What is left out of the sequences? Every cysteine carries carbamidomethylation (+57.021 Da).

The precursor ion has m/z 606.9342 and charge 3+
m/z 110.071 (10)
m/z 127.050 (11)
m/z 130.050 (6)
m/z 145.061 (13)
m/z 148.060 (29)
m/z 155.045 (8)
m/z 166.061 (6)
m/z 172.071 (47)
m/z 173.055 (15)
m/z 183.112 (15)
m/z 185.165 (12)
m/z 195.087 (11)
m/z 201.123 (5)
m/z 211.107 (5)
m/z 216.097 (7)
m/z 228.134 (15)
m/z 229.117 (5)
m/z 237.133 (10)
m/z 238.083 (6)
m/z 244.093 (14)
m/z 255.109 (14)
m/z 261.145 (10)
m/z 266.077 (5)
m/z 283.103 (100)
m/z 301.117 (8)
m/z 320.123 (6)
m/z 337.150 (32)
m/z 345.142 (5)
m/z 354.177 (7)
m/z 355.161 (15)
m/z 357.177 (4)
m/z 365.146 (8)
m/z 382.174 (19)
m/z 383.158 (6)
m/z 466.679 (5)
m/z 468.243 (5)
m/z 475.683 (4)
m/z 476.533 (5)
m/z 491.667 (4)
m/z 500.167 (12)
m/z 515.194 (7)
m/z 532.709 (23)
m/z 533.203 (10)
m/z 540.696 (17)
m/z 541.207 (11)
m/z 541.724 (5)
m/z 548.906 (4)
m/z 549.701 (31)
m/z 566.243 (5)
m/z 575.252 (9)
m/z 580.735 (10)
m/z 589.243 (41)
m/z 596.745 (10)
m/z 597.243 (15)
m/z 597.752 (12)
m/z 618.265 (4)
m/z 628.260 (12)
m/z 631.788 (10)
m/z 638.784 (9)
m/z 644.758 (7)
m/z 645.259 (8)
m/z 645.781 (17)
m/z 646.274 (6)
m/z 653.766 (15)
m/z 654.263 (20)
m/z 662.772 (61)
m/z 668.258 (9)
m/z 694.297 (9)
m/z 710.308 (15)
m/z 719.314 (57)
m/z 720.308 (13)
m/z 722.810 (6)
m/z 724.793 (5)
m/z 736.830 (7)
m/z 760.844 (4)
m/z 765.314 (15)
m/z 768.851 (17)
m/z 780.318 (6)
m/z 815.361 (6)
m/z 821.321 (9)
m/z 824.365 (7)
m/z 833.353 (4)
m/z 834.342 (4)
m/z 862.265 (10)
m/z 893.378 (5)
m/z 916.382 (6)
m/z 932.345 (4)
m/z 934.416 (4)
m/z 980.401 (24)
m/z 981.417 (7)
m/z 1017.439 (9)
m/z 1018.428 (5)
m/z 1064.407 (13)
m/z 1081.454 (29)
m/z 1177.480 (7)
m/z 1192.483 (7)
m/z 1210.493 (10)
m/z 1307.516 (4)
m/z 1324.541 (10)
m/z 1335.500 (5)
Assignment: D[Dehydrated]GQVINETSQHHDDLE [0.80]
Assignments: {"H immonium": 110.07, "a2": 127.05, "y1-H2O": 130.05, "y1": 148.06, "b2": 155.05, "internal DL-CO": 201.12, "internal SQ": 216.10, "internal QV": 228.13, "internal DL": 229.12, "internal NE": 244.09, "a3": 255.11, "y2": 261.15, "b3-NH3": 266.08, "b3": 283.10, "internal NET": 345.14, "a4": 354.18, "internal INE": 357.18, "b4-NH3": 365.15, "b4": 382.17, "y6²⁺": 383.16, "y9-NH3²⁺": 532.71, "y10-H2O²⁺": 596.75, "y10-NH3²⁺": 597.24, "y5": 628.26, "y11-H2O²⁺": 653.77, "y11-NH3²⁺": 654.26, "y11²⁺": 662.77, "y12-H2O²⁺": 710.31, "y12²⁺": 719.31, "y6": 765.31, "y13²⁺": 768.85, "y14-NH3²⁺": 824.37, "y7": 893.38, "y8": 980.40, "y9": 1081.45, "y10-H2O": 1192.48, "y10": 1210.49, "y11-NH3": 1307.52, "y11": 1324.54}

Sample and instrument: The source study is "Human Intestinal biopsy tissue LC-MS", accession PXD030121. Derived from Homo sapiens. The sample was digested using trypsin. Instrument used: Orbitrap Exploris 480. Fragmentation used: HCD.